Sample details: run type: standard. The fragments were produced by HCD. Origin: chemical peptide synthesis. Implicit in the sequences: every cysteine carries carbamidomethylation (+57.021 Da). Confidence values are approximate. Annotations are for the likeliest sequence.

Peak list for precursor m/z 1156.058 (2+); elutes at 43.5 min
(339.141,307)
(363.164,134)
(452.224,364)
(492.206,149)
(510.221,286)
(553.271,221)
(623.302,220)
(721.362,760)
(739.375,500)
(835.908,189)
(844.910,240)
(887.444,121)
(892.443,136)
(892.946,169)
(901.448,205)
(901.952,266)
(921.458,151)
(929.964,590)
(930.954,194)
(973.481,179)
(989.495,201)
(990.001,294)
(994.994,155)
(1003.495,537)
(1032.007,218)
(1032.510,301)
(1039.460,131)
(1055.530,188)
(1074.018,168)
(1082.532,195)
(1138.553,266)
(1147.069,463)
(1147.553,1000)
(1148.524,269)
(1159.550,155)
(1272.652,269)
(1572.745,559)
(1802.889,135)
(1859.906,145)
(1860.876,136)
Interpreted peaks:
* 510.22 = y5
* 623.30 = y6 +L
* 1039.46 = y10
* 1572.75 = y14
* 1859.91 = y17 +TSV
* 1055.53 = y19^2 +HL
* 339.14 = b3 +NSH
* 452.22 = b4 +L
* 553.27 = b5 +T
* 739.38 = b7 +SV
* 973.48 = b9 +PH
* 1159.55 = b10 +W
* 1272.65 = b11 +I
* 844.91 = b15^2
* 901.45 = b16^2 +L
* 929.96 = b17^2 +G
* 1003.50 = b18^2 +F
* 1032.01 = b19^2 +G
* 1082.53 = b20^2 +T
* 492.21 = y5-18
* 721.36 = b7-18
* 835.91 = b15-18^2
* 892.44 = b16-18^2
* 892.95 = b16-17^2
* 921.46 = b17-17^2
* 994.99 = b18-17^2
* 1074.02 = b20-17^2
* 1147.07 = precursor-18^2
* 1147.55 = precursor-17^2
* 363.16 = internal GFGT
* 901.95 = b16^2 M+1
* 1032.51 = b19^2 M+1
Sequence: NSHLTSVPHWINSNTLGFGTE (confidence 0.99)
Modified residues: none
Calculated mass: 2310.1029 Da
Explained intensity: 86%
Measured neutral mass: 2310.101 Da